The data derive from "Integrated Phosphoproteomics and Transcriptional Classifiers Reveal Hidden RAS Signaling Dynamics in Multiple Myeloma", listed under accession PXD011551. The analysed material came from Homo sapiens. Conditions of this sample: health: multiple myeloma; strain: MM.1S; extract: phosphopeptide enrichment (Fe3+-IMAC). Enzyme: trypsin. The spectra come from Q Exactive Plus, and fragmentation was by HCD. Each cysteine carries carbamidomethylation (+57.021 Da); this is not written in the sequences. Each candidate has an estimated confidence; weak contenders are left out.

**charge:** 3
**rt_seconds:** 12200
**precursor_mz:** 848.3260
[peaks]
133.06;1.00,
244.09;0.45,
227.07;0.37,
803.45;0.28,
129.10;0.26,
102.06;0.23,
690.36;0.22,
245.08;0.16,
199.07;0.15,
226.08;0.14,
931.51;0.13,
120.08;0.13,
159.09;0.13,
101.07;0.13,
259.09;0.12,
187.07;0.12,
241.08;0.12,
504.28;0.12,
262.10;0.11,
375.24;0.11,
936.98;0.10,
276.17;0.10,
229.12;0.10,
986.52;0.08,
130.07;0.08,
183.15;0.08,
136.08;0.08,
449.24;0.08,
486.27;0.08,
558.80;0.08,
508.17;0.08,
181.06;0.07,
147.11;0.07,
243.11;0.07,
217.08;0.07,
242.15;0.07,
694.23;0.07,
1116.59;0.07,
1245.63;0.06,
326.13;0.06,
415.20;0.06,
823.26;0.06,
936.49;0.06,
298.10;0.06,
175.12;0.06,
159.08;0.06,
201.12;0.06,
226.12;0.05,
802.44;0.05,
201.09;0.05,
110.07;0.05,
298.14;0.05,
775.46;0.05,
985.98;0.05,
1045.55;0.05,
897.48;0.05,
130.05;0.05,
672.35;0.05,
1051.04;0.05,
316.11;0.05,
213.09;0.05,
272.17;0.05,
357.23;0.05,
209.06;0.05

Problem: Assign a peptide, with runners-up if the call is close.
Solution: KFVEWLQNAEEES[Phospho]ES[Phospho]EGEEN
Probability: 99%

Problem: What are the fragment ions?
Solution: 101.07 (imm. Q), 102.06 (imm. E), 120.08 (imm. F), 133.06 (y1), 159.08 (EG-28 internal), 159.09 (imm. W), 187.07 (EG internal), 201.09 (AE internal), 201.12 (VE-28 internal), 229.12 (VE internal), 241.08 (EE-18 internal), 242.15 (LQ internal), 243.11 (QN internal), 244.09 (y2-18), 245.08 (y2-17), 259.09 (EE internal), 262.10 (y2), 276.17 (b2), 298.10 (EGE-18 internal), 316.11 (EGE internal), 357.23 (b3-18), 375.24 (b3), 415.20 (VEW internal), 486.27 (b4-18), 504.28 (b4), 558.80 (b9^2), 672.35 (b5-18), 690.36 (b5), 803.45 (b6), 931.51 (b7), 1045.55 (b8), 1116.59 (b9), 1245.63 (b10)

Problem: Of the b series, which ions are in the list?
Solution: b2, b3, b4, b5, b6, b7, b8, b9 and b10.